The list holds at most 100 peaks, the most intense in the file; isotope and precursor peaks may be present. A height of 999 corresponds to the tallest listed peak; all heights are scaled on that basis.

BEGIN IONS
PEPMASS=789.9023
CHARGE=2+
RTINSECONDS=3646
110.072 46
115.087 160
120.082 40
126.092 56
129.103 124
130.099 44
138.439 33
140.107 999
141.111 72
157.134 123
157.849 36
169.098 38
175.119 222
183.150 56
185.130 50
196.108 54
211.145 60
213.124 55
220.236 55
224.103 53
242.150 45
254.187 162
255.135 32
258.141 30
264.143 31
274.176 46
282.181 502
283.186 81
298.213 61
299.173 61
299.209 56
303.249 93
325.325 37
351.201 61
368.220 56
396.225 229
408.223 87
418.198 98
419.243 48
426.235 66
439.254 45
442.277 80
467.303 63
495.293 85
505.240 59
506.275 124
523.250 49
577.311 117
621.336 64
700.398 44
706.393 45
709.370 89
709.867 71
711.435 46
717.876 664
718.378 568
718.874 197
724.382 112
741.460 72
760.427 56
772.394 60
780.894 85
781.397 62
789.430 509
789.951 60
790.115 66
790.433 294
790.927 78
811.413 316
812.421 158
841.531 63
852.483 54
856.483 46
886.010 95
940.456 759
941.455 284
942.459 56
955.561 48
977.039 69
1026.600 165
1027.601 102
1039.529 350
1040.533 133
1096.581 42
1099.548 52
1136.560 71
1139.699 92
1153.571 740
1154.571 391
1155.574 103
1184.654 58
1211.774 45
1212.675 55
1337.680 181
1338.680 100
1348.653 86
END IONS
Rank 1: GSPK[Propionyl]NVESFASMLR - 90%
Chemical formula: C68H111N19O22S; Calculated monoisotopic mass: 1577.7872 Da; Error: +1.8 ppm; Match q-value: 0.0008; Source protein: Small ribosomal subunit protein bS1m (MRPS28, Q9Y2Q9); Taxon: Homo sapiens; Order not fixed by the main ion series: G1-S2, M12-L13
Matched peaks: y1 (175.119), y3 (419.243), y4 (506.275), y5 (577.311), y6 (724.382), y7 (811.413), y8 (940.456), y9 (1039.529), y10 (1153.571), y11 (1337.680), y12 2+ (717.876), b4 (426.235), b3-H2O (224.103), b4-H2O (408.223), b5-NH3 (523.250), b6-H2O (621.336), precursor-H2O 2+ (780.894), int. PK[Propionyl]-CO (254.187), int. PK[Propionyl] (282.181), int. K[Propionyl]N (299.173), int. PK[Propionyl]N (396.225), int. PK[Propionyl]NV (495.293), F immonium (120.082), int. PK[Propionyl] isotope (283.186), y12 2+ isotope (718.378), y12 2+ 2nd isotope (718.874), precursor-H2O 2+ isotope (781.397), y7 isotope (812.421), y8 isotope (941.455), y8 2nd isotope (942.459), y9 isotope (1040.533), y10 isotope (1154.571), y10 2nd isotope (1155.574), y11 isotope (1338.680)

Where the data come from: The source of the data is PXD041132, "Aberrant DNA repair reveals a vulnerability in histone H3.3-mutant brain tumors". Origin (species): Homo sapiens. Protein cleavage by trypsin. Instrument and fragmentation method: Q Exactive HF, HCD.